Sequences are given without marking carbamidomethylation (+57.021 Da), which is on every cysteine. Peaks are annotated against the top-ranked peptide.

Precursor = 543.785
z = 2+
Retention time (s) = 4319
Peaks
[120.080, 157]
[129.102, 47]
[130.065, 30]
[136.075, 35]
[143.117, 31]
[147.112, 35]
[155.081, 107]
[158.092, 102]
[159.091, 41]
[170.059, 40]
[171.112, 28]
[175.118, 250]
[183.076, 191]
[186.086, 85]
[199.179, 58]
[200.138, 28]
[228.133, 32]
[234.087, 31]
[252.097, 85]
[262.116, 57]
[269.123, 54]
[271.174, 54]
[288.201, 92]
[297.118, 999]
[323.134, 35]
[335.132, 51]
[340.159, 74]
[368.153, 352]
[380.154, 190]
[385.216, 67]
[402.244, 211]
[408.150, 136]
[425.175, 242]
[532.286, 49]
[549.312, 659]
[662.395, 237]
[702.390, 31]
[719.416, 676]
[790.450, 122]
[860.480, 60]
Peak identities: 175.118 -> y1 +R | 288.201 -> y2 +L | 402.244 -> y3 +N | 549.312 -> y4 +F | 662.395 -> y5 +L | 719.416 -> y6 +G | 790.450 -> y7 +A | 183.076 -> b2 +(pyro)-QA | 297.118 -> b3 +N | 368.153 -> b4 +A | 425.175 -> b5 +G | 158.092 -> y1-17 | 271.174 -> y2-17 | 385.216 -> y3-17 | 532.286 -> y4-17 | 702.390 -> y6-17 | 408.150 -> b5-17 | 155.081 -> a2 | 269.123 -> a3 | 340.159 -> a4 | 143.117 -> internal-GL-28 | 171.112 -> internal-GL | 186.086 -> internal-AN | 200.138 -> internal-NL-28 | 228.133 -> internal-NL | 262.116 -> internal-FN | 120.080 -> Imm-F
Candidate peptides: {"(pyro)-QANAGLFNLR": 0.99}
Mods: cyclisation to pyroglutamate on the N-terminus | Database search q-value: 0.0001 | Protein: Thimet oligopeptidase (Thop1, Q8C1A5) | Neutral mass: 1085.555 Da | Residues whose order the peaks leave open: Q1-A2

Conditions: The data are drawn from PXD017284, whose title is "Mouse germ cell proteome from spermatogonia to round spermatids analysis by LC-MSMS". Biological source: Mus musculus. Sample details: material: male germ cells; fraction: fraction 5. Enzymatic digestion was performed using trypsin. The spectra come from Q Exactive HF, and fragmentation was by HCD.